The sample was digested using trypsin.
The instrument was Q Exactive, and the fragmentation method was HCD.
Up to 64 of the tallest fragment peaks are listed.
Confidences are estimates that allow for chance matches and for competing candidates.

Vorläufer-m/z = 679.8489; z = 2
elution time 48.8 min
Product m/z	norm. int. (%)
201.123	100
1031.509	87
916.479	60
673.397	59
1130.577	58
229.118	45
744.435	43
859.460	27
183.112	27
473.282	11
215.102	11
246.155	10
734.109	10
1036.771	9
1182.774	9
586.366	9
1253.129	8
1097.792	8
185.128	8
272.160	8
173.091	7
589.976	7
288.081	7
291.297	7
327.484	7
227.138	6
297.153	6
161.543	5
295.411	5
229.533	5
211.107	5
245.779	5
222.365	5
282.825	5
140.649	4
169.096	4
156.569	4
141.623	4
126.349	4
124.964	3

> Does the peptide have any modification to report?
No.

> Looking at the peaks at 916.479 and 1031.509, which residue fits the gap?
They sit 115.030 apart, and that matches aspartate (D) (residue mass 115.027).

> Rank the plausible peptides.
EVVDGDASINLAR, confident, 99%

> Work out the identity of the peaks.
* 185.128 = internal LA
* 201.123 = a2
* 211.107 = b2-H2O
* 215.102 = internal VD
* 229.118 = b2
* 246.155 = y2
* 272.160 = internal ASI
* 288.081 = internal DGD
* 473.282 = y4
* 586.366 = y5
* 673.397 = y6
* 744.435 = y7
* 859.460 = y8
* 916.479 = y9
* 1031.509 = y10
* 1130.577 = y11

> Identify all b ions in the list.
b2.

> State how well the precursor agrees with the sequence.
Expected m/z 679.8492; deviation -0.4 ppm.